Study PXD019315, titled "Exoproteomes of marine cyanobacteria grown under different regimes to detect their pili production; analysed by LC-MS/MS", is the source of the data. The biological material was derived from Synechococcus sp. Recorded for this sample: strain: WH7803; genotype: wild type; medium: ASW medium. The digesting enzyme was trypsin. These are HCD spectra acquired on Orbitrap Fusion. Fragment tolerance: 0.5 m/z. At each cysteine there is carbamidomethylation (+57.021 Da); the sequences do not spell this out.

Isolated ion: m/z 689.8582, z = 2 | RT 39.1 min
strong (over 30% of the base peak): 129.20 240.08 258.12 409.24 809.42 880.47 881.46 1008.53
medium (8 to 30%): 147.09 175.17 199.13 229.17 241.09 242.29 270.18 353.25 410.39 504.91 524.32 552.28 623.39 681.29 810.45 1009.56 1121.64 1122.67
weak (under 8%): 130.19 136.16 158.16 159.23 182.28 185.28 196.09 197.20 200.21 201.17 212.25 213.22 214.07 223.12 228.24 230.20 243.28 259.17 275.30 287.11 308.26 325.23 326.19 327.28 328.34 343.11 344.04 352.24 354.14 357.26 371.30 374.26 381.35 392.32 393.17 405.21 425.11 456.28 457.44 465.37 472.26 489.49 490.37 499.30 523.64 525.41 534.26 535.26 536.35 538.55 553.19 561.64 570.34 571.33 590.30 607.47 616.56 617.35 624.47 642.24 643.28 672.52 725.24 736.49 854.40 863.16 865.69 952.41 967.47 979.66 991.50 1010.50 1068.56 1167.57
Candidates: {"EQLKAWVDYAR": 0.99}
Modified residues: none
Molecular formula: C63H95N17O18
Calculated monoisotopic mass: 1377.7041 Da
Precursor error: -1.6 ppm
Matched intensity: 63%
Bonds covered: 8 of 10
What each peak is:
175.17  y1
409.24  y3
524.32  y4
623.39  y5
809.42  y6
880.47  y7
1008.53  y8
504.91  y8^2+
1121.64  y9
258.12  b2
371.30  b3
499.30  b4
570.34  b5
158.16  y1-NH3
229.17  y2-NH3
991.50  y8-NH3
240.08  b2-H2O
353.25  b3-H2O
552.28  b5-H2O or y9-H2O^2+
136.16  imm(Y)
410.39  y3 isotope
525.41  y4 isotope
624.47  y5 isotope
810.45  y6 isotope
881.46  y7 isotope
1009.56  y8 isotope
1122.67  y9 isotope